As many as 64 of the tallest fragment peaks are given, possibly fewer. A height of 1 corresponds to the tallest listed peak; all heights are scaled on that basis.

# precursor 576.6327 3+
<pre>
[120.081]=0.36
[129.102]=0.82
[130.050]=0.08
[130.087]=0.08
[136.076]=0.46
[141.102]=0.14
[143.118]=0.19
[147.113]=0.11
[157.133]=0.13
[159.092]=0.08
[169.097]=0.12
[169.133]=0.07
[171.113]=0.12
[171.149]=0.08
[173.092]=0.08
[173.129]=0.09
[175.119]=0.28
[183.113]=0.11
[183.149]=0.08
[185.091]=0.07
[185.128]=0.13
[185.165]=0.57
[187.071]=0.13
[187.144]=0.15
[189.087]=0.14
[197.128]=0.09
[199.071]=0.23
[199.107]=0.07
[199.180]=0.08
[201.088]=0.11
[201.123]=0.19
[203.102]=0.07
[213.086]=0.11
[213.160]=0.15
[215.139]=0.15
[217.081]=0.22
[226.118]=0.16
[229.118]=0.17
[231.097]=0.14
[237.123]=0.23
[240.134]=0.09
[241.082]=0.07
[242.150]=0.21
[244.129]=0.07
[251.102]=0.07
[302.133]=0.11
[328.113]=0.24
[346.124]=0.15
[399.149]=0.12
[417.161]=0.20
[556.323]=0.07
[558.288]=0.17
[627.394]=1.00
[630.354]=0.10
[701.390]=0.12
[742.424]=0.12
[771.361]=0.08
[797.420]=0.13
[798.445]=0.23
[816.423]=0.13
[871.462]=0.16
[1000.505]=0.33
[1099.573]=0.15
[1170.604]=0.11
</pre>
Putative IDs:
* VLDTEAVEEDPNKLR	near certain, 99%
Formula: C73H122N20O28
Monoisotopic mass: 1726.8737 Da
Precursor error: +1.5 ppm
Bonds covered: 8 of 14
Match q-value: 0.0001
Neutral mass: 1726.876 Da
Order not fixed by the main ion series: V1-L2, D3-E5, P11-L14
Explained peaks:
- y5, 627.39
- a2, 185.17
- y8, 1000.51
- y1, 175.12
- int DTE-H2O, 328.11
- int DTEA, 417.16
- y7, 871.46
- int DTE, 346.12
- y9, 1099.57
- b2, 213.16
- y6, 742.42
- y10, 1170.60
- int TEA, 302.13

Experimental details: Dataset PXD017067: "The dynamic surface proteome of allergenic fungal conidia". The sample: organism: Alternaria alternata; material: resting conidia. enzyme=trypsin. Mass spectrometer used: Q Exactive.